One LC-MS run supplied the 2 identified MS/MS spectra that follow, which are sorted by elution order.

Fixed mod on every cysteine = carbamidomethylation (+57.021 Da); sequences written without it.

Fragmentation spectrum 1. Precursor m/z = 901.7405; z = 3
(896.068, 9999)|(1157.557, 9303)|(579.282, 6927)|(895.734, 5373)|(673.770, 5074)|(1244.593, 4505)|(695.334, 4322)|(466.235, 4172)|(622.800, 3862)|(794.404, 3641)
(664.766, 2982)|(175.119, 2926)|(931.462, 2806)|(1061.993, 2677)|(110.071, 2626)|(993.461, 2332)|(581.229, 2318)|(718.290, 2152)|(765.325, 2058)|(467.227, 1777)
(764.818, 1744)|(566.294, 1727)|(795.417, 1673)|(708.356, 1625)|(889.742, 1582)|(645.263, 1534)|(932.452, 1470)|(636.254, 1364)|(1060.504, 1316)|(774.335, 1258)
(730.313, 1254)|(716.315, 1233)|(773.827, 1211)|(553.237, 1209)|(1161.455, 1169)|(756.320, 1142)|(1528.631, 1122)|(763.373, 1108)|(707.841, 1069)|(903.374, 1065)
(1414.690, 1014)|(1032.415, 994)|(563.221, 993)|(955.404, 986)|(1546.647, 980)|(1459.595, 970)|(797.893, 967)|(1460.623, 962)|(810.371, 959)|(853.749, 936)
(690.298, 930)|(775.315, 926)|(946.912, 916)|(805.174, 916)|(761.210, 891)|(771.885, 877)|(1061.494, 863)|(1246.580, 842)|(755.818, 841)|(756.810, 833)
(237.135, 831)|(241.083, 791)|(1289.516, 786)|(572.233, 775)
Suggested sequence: Q(+0.98)EQGHHGQEEQGLSPEHVEVYER
ID confidence: firm, 98%
Annotation: 110.071 (imm. H); 175.119 (y1); 237.135 (int. HV); 241.083 (b2-H2O); 466.235 (y7++); 467.227 (y3); 553.237 (a5); 563.221 (b5-H2O); 566.294 (y4); 572.233 (b10-H2O++); 579.282 (y9++); 581.229 (b5); 622.800 (y10++); 636.254 (b11-H2O++); 645.263 (b11++); 664.766 (b12-H2O++); 673.770 (b12++); 690.298 (a6); 695.334 (y5); 718.290 (b6); 730.313 (b13++); 763.373 (y13-NH3++); 764.818 (b14-H2O++); 765.325 (b14-NH3++); 771.885 (y13++); 773.827 (b14++); 774.335 (b14++ isotope); 775.315 (b7); 794.404 (y6); 895.734 (parent-H2O+++); 896.068 (parent-NH3+++); 903.374 (b8); 931.462 (y7); 955.404 (b17++); 993.461 (y17++); 1032.415 (b9); 1060.504 (y8); 1061.993 (y18++); 1157.557 (y9); 1161.455 (b10); 1244.593 (y10); 1289.516 (b11); 1414.690 (y12); 1528.631 (b14-H2O); 1546.647 (b14)

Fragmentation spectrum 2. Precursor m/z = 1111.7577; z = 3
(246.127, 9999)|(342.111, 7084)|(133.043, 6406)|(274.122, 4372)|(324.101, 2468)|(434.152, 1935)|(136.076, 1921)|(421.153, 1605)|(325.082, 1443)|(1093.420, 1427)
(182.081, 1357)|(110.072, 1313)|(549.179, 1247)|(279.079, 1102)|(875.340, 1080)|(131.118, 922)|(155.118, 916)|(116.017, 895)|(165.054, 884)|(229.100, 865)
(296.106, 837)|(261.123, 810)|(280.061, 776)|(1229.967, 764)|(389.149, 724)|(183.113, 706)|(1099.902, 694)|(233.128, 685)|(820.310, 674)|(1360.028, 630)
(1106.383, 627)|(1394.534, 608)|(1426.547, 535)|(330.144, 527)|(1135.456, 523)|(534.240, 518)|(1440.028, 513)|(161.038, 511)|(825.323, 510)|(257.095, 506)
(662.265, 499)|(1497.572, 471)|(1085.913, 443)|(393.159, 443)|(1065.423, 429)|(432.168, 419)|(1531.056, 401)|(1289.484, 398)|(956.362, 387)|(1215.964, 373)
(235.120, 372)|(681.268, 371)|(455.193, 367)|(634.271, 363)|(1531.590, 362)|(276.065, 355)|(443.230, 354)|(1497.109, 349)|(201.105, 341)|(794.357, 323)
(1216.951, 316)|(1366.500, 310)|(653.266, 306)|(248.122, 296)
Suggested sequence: CLCDLYMHPYCCCDLHPYPYCLCY
ID confidence: firm, 99%
Annotation: 110.072 (imm. H); 133.043 (a1); 136.076 (imm. Y); 182.081 (y1); 233.128 (int. PY-CO); 235.120 (int. HP); 246.127 (a2); 261.123 (int. PY); 274.122 (b2); 276.065 (int. CD); 324.101 (y2-H2O); 342.111 (y2); 389.149 (int. LCD); 421.153 (int. PYC); 432.168 (int. YMH); 434.152 (b3); 455.193 (y3); 534.240 (int. PYCL); 549.179 (b4); 634.271 (a5); 662.265 (b5); 681.268 (int. PYPYC); 794.357 (int. PYPYCL); 825.323 (b6); 875.340 (y6); 956.362 (b7); 1065.423 (a8); 1093.420 (b8); 1099.902 (b16++); 1135.456 (y8); 1229.967 (b18++); 1360.028 (b20++); 1440.028 (b21++)

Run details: The biological source of the sample is Homo sapiens. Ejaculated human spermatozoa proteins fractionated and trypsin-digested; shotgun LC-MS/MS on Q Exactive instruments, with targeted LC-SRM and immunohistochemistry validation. Sample details: material: ejaculated spermatozoa. The fragmentation method was HCD.